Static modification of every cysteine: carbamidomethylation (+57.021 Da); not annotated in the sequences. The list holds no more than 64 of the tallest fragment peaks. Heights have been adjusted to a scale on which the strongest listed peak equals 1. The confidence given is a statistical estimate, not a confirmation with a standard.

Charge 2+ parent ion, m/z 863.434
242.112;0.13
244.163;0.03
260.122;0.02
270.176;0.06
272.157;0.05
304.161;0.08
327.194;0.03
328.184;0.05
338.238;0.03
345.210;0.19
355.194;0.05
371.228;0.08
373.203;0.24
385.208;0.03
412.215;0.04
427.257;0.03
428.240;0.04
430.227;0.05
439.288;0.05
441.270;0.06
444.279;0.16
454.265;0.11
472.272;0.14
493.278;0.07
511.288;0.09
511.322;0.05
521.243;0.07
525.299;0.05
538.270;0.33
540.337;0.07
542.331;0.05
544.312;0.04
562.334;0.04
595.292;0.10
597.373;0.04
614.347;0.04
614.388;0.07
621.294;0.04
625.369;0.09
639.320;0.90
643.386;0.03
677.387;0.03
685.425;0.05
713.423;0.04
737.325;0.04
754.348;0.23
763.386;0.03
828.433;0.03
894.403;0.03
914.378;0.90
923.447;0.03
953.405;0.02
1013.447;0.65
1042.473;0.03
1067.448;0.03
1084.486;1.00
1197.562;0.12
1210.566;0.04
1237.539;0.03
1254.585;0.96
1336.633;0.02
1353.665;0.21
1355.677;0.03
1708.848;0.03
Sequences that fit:
#1 TTGLVGLAVCDTPHER | 0.99
Modifications: only the fixed ones
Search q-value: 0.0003
Species: Mus musculus
Precursor neutral mass: 1724.853 Da
Order not shown by the fragments: T1-G3, P13-H14, E15-R16
Ions assigned: [(1084.486, "y9"), (1254.585, "y11"), (639.320, "y5"), (914.378, "y7"), (1013.447, "y8"), (538.270, "y4"), (373.203, "b4"), (754.348, "y6"), (1353.665, "y12"), (345.210, "a4"), (444.279, "a5"), (472.272, "b5"), (242.112, "b3-H2O"), (1197.562, "y10"), (454.265, "b5-H2O"), (511.288, "b6-H2O"), (304.161, "y2"), (371.228, "int. TGLV"), (521.243, "y4-NH3"), (355.194, "b4-H2O"), (685.425, "a8"), (272.157, "int. TGL"), (713.423, "b8"), (737.325, "y6-NH3"), (1237.539, "y11-NH3"), (1067.448, "y9-NH3"), (260.122, "b3"), (1336.633, "y12-NH3")]

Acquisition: Taxon: Mus musculus. Recorded for this sample: material: sperm from caudal epididymis; time: 8 weeks old; multiplexed genotypes: Tmem232 knockout and wild type. Proteolytic enzyme: trypsin. The instrument used was timsTOF Pro. Fragment peaks have been charge-reduced to 1+ wherever their charge could be determined.